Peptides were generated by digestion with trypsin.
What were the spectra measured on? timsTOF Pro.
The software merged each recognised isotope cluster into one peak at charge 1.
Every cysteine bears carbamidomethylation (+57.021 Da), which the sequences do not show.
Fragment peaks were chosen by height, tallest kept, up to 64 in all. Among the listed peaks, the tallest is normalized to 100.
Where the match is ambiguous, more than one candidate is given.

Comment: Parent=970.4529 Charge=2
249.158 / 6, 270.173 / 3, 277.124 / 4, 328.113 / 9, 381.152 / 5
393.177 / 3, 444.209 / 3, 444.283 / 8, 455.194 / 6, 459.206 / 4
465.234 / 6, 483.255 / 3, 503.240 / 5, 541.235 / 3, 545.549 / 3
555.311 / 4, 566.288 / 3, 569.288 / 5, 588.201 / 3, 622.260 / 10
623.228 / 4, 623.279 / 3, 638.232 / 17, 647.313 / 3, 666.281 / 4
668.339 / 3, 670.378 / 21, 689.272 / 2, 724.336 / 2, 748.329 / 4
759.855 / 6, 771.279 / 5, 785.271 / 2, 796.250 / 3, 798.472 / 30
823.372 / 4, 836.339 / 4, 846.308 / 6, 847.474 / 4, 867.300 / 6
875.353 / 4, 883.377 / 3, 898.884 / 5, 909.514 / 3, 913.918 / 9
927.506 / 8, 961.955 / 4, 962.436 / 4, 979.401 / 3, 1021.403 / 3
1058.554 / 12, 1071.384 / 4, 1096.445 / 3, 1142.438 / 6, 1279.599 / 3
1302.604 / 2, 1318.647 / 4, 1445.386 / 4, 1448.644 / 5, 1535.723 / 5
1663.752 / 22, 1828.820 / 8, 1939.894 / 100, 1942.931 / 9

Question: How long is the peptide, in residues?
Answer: It contains 16 residues.

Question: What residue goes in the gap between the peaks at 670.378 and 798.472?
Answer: The spacing comes out at 128.094. That corresponds to lysine (K), residue mass 128.095.

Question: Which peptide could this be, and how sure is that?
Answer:
1. IYESEEMMEKPEPTVK 99%

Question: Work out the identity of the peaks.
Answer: 444.283 [y4] | 670.378 [y6 +PE] | 798.472 [y7 +K] | 927.506 [y8 +E] | 1058.554 [y9 +M] | 1318.647 [y11 +EM] | 724.336 [y12(2+) +E] | 1663.752 [y14 +ES] | 913.918 [y15(2+) +Y] | 1142.438 [b9] | 555.311 [y5-H2O] | 909.514 [y8-H2O] | 823.372 [y14-H2O(2+)] | 249.158 [a2] | 961.955 [p-NH3(2+)] | 1939.894 [p]

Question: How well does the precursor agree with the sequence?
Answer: The error is -2.2 ppm, given a calculated m/z of 970.4550.

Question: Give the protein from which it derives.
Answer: Glutamine rich 2 (Qrich2, A0A140LIY9), residues 157 to 172.